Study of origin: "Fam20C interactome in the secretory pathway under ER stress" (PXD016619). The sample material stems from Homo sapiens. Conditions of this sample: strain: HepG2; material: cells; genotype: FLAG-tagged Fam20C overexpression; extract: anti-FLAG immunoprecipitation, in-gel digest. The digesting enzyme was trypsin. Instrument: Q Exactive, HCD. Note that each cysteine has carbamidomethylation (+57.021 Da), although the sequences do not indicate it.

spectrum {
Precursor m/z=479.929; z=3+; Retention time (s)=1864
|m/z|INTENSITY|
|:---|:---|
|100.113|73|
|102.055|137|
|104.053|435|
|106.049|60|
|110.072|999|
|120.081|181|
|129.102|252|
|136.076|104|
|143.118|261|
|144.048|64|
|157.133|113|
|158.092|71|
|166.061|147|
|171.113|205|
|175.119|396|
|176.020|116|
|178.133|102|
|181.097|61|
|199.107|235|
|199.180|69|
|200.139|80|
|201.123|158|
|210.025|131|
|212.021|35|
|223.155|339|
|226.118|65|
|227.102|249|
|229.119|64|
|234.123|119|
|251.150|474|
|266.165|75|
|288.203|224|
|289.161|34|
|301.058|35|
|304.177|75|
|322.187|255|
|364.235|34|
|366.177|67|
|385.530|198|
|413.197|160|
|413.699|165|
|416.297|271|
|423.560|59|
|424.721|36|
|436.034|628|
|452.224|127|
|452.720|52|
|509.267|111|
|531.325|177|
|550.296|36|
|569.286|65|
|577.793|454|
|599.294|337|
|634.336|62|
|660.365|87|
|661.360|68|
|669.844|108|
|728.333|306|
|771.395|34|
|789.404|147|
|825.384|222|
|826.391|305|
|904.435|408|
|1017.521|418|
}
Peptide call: VALHLDEEDKLR
Probability correct: 0.99
Elemental formula: C62H104N18O21
Monoisotopic mass: 1436.7623 Da
Cleavages seen: 10 of 11
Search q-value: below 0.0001
From protein: Kynureninase (KYNU, Q16719)
Position in protein: 29-40
Protein's organism: Homo sapiens
Observed mass: 1436.765 Da
Labelled peaks: {"175.119": "y1", "288.203": "y2", "416.297": "y3", "531.325": "y4", "266.165": "y4++", "660.365": "y5", "789.404": "y6", "904.435": "y7", "452.720": "y7++", "1017.521": "y8", "509.267": "y8++", "577.793": "y9++", "385.530": "y9+++", "634.336": "y10++", "171.113": "b2", "158.092": "y1-NH3", "200.139": "y3-NH3++", "771.395": "y6-H2O", "143.118": "a2", "201.123": "int LD-CO", "223.155": "int LH-CO", "229.119": "int LD", "251.150": "int LH", "322.187": "int ALH", "364.235": "int LHL", "366.177": "int HLD", "102.055": "imm. E", "110.072": "imm. H"}